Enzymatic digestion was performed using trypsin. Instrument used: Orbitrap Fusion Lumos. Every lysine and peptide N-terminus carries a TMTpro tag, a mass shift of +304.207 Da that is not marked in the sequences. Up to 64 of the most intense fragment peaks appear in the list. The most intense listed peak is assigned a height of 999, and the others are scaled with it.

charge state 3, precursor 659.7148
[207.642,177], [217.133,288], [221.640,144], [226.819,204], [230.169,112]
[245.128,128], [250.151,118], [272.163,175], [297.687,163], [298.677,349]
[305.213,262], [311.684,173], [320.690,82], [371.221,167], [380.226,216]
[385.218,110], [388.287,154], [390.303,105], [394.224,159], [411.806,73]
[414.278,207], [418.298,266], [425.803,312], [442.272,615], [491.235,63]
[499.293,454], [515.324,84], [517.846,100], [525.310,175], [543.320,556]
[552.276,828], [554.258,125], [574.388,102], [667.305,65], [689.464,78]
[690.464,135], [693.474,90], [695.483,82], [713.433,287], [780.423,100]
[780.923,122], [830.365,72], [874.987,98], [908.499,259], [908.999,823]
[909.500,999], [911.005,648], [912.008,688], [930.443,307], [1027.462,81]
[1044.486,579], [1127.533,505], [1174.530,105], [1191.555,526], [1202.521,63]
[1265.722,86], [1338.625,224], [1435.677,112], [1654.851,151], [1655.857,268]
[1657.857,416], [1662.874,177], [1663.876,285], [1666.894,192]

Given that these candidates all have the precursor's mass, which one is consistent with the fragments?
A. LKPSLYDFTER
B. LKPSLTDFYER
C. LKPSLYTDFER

Choose A, LKPSLYDFTER. Ion types: b and y; matched: 10 for A, 7 for B and 8 for C.

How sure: very high
Fragment ions: 305.213 = cleaved tag, 390.303 = a1+, 418.298 = b1+, 425.803 = b2++, 517.846 = b4++, 552.276 = y4+, 574.388 = b5++, 667.305 = y5+, 713.433 = b7++, 780.423 = y10++, 780.923 = y10++ isotope, 830.365 = y6+, 1127.533 = y9+